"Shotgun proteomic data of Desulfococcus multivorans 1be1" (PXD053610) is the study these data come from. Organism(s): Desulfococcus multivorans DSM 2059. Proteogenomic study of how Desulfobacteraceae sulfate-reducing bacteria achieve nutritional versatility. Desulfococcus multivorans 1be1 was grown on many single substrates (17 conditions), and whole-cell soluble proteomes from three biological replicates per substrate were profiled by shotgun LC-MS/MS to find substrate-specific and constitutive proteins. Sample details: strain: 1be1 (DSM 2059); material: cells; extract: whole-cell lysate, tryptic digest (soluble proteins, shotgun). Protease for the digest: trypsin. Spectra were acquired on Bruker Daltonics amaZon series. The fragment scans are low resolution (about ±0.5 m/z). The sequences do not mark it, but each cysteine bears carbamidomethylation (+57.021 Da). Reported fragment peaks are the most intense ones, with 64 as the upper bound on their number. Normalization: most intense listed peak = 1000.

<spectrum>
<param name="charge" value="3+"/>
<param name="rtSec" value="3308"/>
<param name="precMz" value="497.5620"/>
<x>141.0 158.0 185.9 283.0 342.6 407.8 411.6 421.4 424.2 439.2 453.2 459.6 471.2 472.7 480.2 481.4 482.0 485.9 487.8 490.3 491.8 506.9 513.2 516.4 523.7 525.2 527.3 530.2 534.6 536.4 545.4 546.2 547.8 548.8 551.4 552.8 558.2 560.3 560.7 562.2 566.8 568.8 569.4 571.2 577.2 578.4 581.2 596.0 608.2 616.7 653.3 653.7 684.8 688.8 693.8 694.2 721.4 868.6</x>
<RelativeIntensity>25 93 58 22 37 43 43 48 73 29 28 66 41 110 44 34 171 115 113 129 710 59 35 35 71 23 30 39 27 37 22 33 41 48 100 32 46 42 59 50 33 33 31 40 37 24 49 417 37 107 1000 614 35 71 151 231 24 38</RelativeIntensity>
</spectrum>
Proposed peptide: NADDLDYTGHTLR, 98%
Modified residues: none | Formula: C62H95N19O24 | Calculated mass: 1489.6797 Da | Bond coverage: 5 of 12 | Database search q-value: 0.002 | Source protein: PEP-CTERM system associated protein (dsmv_0782, S7TFR9) | Taxon: Desulfococcus multivorans
Peak annotations:
158.0 a2 or y1-NH3
185.9 b2
424.2 y7^2+
472.7 y8-H2O^2+
482.0 y8^2+
491.8 precursor-H2O^3+
596.0 y10^2+
653.3 y11^2+
688.8 y12^2+